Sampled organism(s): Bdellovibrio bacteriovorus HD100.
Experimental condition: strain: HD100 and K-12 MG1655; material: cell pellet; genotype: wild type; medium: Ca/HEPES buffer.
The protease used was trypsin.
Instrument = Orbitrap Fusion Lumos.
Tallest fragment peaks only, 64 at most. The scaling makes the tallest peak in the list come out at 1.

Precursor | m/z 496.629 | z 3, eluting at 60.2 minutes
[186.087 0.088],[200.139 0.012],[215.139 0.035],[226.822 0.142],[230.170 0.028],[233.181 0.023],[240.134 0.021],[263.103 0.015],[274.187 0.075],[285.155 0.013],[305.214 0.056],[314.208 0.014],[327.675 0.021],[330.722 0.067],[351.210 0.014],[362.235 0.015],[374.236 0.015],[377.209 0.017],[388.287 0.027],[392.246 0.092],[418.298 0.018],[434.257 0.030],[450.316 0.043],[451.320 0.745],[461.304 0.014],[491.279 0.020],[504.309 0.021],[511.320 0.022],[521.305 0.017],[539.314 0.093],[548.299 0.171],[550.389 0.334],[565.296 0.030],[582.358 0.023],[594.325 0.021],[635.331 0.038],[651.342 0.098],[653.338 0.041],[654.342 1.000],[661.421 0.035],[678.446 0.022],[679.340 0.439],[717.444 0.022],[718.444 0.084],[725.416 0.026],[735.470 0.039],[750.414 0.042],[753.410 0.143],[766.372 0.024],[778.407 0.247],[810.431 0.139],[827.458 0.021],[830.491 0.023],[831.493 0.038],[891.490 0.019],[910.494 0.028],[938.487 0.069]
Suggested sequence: (tmtpro)-SFDVGQVK(tmtpro)
Reliability: secure, 99%
Also possible: none in contention
PTMs: a TMTpro tag on the N-terminus and a TMTpro tag on K8
Explained intensity: 61%
Bond coverage: 7 of 7
Taxon: Bdellovibrio bacteriovorus
Measured neutral mass: 1486.865 Da
Residues the ladder does not order: none
Marked peaks: 186.09 [internal GQ], 263.10 [internal FD], 285.16 [internal VGQ], 305.21 [cleaved tag], 392.25 [b(1)], 451.32 [y(1)], 511.32 [a(2)], 521.31 [b(2)-H2O], 539.31 [b(2)], 550.39 [y(2)], 654.34 [b(3)], 661.42 [y(3)-NH3], 678.45 [y(3)], 718.44 [y(4)-NH3], 725.42 [a(4)], 735.47 [y(4)], 753.41 [b(4)], 810.43 [b(5)], 910.49 [a(6)], 938.49 [b(6)]